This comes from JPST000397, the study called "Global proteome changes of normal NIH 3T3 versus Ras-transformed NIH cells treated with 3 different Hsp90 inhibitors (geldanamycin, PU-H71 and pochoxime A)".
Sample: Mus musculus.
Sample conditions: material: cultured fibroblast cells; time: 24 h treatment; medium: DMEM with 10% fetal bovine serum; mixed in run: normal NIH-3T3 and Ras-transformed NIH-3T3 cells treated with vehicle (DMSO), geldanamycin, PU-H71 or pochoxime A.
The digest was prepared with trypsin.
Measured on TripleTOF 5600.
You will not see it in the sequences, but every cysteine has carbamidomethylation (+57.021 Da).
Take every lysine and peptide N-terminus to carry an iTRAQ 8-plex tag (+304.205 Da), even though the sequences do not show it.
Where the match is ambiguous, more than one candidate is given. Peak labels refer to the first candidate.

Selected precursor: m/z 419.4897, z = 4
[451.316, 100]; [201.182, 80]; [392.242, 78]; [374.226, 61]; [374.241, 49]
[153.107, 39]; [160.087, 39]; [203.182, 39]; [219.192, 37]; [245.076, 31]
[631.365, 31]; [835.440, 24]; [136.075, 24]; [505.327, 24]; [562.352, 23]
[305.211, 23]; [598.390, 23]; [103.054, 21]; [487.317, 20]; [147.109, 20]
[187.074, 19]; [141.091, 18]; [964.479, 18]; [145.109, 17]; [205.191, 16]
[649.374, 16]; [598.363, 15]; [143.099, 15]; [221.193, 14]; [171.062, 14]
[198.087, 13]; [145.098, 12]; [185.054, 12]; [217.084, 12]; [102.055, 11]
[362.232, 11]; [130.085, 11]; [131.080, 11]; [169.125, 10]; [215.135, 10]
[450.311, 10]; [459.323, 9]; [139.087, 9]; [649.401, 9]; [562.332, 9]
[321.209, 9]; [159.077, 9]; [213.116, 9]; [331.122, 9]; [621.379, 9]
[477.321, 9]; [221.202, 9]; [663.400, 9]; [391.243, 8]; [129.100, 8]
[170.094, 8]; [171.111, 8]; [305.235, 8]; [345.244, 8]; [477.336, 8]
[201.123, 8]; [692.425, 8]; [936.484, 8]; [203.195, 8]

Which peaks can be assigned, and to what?
y1 +K at 451.316; y2 +F at 598.390; b1 +S at 392.242; b2 +L at 505.327; b3 +G at 562.352; b4 +S at 649.374; b6 +AD at 835.440; b7 +E at 964.479; b2-H2O at 487.317; b4-H2O at 631.365; a2 at 477.336; a7 at 936.484; internal GSAD at 331.122; imm E at 102.055; whole tag at 305.211

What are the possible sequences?
SLGSADELFK
Posterior probability: 99%